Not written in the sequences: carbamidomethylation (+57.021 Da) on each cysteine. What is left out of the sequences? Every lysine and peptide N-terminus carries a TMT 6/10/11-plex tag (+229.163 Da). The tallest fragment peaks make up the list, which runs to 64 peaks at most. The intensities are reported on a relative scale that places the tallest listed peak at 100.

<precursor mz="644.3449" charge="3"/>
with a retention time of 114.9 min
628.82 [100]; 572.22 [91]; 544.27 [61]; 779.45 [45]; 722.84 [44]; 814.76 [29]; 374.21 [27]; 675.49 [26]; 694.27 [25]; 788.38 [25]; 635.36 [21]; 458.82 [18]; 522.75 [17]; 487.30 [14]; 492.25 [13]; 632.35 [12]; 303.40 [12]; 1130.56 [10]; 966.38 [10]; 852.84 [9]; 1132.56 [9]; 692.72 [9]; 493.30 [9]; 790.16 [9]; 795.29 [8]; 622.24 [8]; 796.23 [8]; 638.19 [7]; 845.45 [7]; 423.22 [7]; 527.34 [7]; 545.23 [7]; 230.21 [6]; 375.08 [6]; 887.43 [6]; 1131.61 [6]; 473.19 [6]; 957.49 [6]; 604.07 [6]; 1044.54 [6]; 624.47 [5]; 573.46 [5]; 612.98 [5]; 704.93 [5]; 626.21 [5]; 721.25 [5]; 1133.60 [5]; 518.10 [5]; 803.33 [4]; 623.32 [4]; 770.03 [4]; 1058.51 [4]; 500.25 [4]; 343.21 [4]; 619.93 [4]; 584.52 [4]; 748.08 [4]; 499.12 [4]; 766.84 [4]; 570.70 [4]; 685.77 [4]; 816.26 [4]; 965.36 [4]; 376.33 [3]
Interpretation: QAASEEAQVLMGLAQR
Certainty: 99%
Modified residues: only the fixed ones; Molecular formula: C78[13C]4H140N23[15N]O27S; Theoretical neutral mass: 1930.0145 Da; Error: -0.8 ppm; Matched intensity: 67%; Bond coverage: 10 of 15; Source protein: Telomere length regulation protein conserved domain-containing protein (PAPYR_6930, A0ABQ8UE57); Position in protein: 551-566; Taxon: Paratrimastix pyriformis
Ion assignments: 303.40 y2, 374.21 y3, 375.08 y3 M+1, 458.82 b7++, 487.30 y4, 500.25 b3, 522.75 b8++, 527.34 y5-NH3, 544.27 y5, 545.23 y5 M+1, 572.22 b9++, 628.82 b10++, 675.49 y6, 694.27 b11++, 722.84 b12++, 779.45 b13++, 788.38 y7, 814.76 b14++, 845.45 b6, 887.43 y8, 1044.54 b8

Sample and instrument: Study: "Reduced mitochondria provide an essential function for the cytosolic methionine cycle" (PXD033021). This one is from Paratrimastix pyriformis. Experimental condition: material: cells; tmt channels: differential centrifugation subcellular fractions (LOPIT). Enzyme: trypsin. Spectra from Orbitrap Fusion, fragmentation method CID. MS2 resolution: low (0.5 m/z tolerance).